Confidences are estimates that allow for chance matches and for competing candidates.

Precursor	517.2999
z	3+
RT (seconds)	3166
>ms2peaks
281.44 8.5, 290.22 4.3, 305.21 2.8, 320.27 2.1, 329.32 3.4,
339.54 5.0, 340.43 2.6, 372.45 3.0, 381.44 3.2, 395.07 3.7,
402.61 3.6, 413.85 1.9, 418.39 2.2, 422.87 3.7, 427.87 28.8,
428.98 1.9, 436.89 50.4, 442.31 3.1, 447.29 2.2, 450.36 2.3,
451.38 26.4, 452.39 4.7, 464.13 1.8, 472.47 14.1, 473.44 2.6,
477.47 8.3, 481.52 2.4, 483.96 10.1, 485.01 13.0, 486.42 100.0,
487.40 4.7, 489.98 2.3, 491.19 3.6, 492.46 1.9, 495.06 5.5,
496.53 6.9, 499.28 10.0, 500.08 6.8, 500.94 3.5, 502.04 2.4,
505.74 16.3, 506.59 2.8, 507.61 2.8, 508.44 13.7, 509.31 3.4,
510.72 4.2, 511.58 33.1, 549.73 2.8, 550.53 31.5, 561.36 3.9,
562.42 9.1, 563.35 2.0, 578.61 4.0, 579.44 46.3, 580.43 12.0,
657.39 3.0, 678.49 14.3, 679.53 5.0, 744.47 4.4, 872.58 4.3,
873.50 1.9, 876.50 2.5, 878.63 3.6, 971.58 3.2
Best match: [TMTpro]-HGSASQVQK[TMTpro]
Chance of being right: 0.99
Calculated mass: 1548.8869 Da; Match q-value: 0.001; Species: Homo sapiens; Measured neutral mass: 1548.878 Da; Order taken from the database: S3-A4
Peak assignments: b7^2 = 486.42; b6^2 = 436.89; y2 = 579.44; precursor-18^3 = 511.58; b8^2 = 550.53; b6-18^2 = 427.87; y1 = 451.38; y3 = 678.49; y2 M+1 = 580.43; b2 = 499.28; y2-17 = 562.42; b7-18^2 = 477.47; y3 M+1 = 679.53; y1 M+1 = 452.39; b5 = 744.47; b6 = 872.58; b4^2 = 329.32; b7 = 971.58; b1 = 442.31; b4 = 657.39; y5^2 = 447.29; y2-17 M+1 = 563.35; b6 M+1 = 873.50

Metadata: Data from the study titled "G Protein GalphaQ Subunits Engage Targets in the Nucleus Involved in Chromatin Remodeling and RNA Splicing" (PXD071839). Species: Homo sapiens. Sample details: strain: HEK293A; material: cells; extract: streptavidin pulldown of biotinylated proteins; multiplexed conditions: Galphaq(Q209L)-TurboID, Galphaq(wild type)-TurboID, TurboID-CaaX control. Peptides were produced with trypsin as the protease. Instrument used: Orbitrap Fusion. Fragmentation used: CID. MS2 resolution: low (0.5 m/z tolerance).